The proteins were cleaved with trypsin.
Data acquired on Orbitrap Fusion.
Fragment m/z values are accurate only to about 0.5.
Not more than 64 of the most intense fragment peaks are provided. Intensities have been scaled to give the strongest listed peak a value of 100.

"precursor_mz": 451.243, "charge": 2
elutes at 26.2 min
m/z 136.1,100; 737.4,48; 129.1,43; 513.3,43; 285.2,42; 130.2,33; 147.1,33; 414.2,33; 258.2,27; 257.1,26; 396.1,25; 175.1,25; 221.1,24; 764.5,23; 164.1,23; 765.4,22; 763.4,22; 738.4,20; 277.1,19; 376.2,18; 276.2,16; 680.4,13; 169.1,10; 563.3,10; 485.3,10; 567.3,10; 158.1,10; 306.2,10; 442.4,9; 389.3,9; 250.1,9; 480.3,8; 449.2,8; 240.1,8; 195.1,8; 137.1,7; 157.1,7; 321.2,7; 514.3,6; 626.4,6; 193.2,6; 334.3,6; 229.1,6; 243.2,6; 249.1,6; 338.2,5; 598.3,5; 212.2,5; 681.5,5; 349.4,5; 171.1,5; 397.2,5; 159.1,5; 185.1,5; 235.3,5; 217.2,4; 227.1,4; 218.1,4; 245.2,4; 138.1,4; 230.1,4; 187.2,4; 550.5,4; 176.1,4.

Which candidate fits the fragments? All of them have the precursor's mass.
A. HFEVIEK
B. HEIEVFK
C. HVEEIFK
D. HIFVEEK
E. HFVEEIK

Select A (HFEVIEK). Matches among the b and y ions: 9 for A, 2 for B, 2 for C, 5 for D and 7 for E.

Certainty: high, 99%
Annotated peaks: 129.1 = y1-H2O, 147.1 = y1, 257.1 = a2, 258.2 = y2-H2O, 276.2 = y2, 285.2 = b2, 389.3 = y3, 396.1 = b3-H2O, 414.2 = b3, 442.4 = precursor-H2O(2+), 485.3 = a4, 513.3 = b4, 514.3 = b4 isotope, 598.3 = a5, 626.4 = b5, 737.4 = b6-H2O, 738.4 = b6-H2O isotope, 764.5 = y6